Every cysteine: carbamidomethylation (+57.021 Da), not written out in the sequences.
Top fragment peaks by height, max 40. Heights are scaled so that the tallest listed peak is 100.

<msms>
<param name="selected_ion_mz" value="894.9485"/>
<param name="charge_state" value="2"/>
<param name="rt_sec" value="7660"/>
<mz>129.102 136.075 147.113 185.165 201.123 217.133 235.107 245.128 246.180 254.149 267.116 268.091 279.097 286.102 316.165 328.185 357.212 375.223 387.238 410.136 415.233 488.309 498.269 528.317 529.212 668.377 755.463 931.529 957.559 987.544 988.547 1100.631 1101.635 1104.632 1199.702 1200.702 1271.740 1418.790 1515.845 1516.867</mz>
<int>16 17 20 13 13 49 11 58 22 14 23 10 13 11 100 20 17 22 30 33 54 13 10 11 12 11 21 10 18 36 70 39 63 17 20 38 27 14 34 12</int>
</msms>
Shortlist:
  MYDFQFTTPALVVEK [fairly high]
Molecular formula: C84H125N17O24S | Error: +1.1 ppm | Cleavages seen: 6 of 14 | Neutral mass: 1787.882 Da | Residues whose order the peaks leave open: M1-D3, F4-Q5, P9-V12, V13-E14
Assignments: 147.11 [y1+]; 375.22 [y3+]; 755.46 [y7+]; 957.56 [y9+]; 1104.63 [y10+]; 410.14 [b3+]; 129.10 [y1-H2O+]; 357.21 [y3-H2O+]; 267.12 [a2+]; 136.08 [imm. Y]

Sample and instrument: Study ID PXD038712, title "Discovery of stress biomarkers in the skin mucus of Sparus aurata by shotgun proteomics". The sample comes from Sparus aurata. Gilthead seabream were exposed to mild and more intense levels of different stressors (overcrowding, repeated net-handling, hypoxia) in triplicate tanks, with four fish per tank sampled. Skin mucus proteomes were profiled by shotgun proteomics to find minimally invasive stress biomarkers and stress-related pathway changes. Sample conditions: material: skin mucus; treatment: hypoxia. Enzyme used for proteolysis: trypsin. The instrument used was Q Exactive.